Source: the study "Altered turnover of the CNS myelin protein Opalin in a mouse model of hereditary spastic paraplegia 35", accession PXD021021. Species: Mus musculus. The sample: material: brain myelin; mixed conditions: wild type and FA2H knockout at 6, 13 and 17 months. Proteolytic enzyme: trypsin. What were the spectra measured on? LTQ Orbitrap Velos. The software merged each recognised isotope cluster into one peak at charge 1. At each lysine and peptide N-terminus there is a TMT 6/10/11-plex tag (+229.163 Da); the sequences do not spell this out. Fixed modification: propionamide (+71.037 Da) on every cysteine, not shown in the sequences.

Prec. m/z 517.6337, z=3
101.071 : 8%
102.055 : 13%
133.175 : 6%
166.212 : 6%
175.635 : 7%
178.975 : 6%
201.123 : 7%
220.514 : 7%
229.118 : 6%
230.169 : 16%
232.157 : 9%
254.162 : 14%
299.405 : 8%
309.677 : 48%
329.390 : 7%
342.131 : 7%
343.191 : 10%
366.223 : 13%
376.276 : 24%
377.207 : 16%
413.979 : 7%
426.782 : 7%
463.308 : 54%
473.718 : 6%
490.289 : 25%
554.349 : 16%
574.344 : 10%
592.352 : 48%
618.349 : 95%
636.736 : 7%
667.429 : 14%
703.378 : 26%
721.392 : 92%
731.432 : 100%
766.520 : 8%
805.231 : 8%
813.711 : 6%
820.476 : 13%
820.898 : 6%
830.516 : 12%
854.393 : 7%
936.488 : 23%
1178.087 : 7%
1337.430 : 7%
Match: M(+15.99)LQLVEESK (99%)
Mods: oxidation on M1
Formula: C62[13C]8H121N13[15N]2O21S
Explained intensity: 67%
Bond coverage: 8 of 8
Protein match: Synaptosomal-associated protein 25 (Snap25, P60879)
Protein positions: 32-40
Taxon: Mus musculus
Measured neutral mass: 1549.879 Da
Residues the ladder does not order: none
Interpreted peaks: 101.071 = Imm-Q, 102.055 = Imm-E, 201.123 = VE-CO internal, 229.118 = VE internal, 230.169 = cleaved tag, 232.157 = y2 2+, 376.276 = y1, 377.207 = b1, 463.308 = y2, 490.289 = b2, 554.349 = b3-CH4SO, 574.344 = y3-H2O, 592.352 = y3, 618.349 = b3, 703.378 = y4-H2O, 721.392 = y4, 731.432 = b4